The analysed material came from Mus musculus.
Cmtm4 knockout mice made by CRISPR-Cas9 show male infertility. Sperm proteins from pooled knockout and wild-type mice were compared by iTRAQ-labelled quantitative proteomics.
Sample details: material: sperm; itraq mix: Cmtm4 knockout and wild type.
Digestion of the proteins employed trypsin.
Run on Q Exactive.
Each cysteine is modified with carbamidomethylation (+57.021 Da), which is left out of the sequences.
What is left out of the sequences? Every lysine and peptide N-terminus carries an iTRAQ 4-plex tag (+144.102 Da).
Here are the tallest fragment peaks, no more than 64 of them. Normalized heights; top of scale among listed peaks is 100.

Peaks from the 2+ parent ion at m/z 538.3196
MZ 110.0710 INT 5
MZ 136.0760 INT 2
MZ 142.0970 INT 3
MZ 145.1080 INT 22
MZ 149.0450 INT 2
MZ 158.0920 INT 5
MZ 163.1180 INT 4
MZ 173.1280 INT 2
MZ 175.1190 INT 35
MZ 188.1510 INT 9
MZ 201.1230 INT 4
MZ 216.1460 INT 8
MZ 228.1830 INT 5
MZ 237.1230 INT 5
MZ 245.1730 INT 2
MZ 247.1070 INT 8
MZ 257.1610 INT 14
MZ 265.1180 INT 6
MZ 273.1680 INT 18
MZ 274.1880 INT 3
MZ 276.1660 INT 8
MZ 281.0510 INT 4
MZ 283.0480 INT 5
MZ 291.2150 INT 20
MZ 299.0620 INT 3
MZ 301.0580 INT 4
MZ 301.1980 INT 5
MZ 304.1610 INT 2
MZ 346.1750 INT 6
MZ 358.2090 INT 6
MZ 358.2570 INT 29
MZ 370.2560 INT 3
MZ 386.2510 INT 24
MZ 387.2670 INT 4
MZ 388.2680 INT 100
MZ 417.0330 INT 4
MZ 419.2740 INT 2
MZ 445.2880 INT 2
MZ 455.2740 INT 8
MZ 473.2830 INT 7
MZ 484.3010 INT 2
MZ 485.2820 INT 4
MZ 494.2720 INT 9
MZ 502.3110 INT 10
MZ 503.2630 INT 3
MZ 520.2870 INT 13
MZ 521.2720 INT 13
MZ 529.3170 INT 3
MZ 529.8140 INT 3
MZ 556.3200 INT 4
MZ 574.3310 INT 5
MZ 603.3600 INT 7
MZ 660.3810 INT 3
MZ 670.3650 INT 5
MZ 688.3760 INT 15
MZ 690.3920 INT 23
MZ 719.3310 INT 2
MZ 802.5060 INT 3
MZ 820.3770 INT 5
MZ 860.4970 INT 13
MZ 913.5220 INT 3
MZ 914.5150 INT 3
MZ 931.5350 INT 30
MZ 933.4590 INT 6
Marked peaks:
m/z 291.2150: y1 +K
m/z 388.2680: y2 +P
m/z 502.3110: y3 +N
m/z 603.3600: y4 +T
m/z 690.3920: y5 +S
m/z 860.4970: y7 +GI
m/z 216.1460: b1 +A
m/z 273.1680: b2 +G
m/z 386.2510: b3 +I
m/z 473.2830: b4 +S
m/z 574.3310: b5 +T
m/z 688.3760: b6 +N
m/z 274.1880: y1-NH3
m/z 370.2560: y2-H2O
m/z 484.3010: y3-H2O
m/z 485.2820: y3-NH3
m/z 455.2740: b4-H2O
m/z 556.3200: b5-H2O
m/z 670.3650: b6-H2O
m/z 188.1510: a1
m/z 245.1730: a2
m/z 358.2570: a3
m/z 445.2880: a4
m/z 660.3810: a6
m/z 529.3170: precursor-H2O^2
m/z 529.8140: precursor-NH3^2
m/z 173.1280: internal IS-CO
m/z 201.1230: internal IS
m/z 145.1080: tag ion
Sequences that fit:
1. AGISTNPK	99%
Molecular formula: C41[13C]6H82N12[15N]2O14 | Theoretical neutral mass: 1074.6277 Da | Precursor mass error: -2.8 ppm | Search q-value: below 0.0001 | Organism: Mus musculus